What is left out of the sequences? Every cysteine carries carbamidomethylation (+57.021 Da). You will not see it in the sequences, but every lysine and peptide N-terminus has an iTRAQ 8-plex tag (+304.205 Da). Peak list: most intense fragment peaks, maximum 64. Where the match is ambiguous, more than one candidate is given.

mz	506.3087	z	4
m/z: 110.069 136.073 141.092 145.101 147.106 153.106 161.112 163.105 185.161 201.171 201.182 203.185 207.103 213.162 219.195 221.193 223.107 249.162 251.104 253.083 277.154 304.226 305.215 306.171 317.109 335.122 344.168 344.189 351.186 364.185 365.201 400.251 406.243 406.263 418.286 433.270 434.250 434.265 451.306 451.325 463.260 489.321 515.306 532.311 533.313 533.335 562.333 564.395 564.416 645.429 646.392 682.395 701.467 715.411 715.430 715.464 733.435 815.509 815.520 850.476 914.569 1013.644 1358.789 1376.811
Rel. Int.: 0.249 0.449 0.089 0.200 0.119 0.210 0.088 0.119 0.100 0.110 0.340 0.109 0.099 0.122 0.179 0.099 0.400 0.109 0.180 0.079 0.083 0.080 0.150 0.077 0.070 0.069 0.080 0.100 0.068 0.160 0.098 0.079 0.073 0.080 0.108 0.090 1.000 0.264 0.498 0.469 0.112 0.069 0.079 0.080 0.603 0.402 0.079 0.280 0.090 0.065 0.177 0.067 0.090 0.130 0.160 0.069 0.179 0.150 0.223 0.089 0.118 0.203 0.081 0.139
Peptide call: EVISYIVVNHIK
Match confidence: high
Error: -3.8 ppm
Bonds covered: 10 of 11
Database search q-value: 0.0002
Source protein: Factor of DNA methylation (Ahy_B09g094640, A0A444XBT6)
Location: 615-626
Organism: Arachis hypogaea
Observed mass: 2021.206 Da
Order not shown by the fragments: Y5-I6
Explained peaks: b1 434.250, b2 533.313, y1 451.325, Y immonium 136.073, y2 564.395, H immonium 110.069, y6 1013.644, b4 733.435, b3 646.392, b4-H2O 715.430, int ISY 364.185, y4 815.509, y9 1376.811, y5 914.569, y3 701.467, y9-H2O 1358.789, a1 406.263, b2-H2O 515.306

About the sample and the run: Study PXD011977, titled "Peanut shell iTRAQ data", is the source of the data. Organism of origin: Arachis hypogaea. The enzyme used for digestion was trypsin. Instrument used: TripleTOF 5600.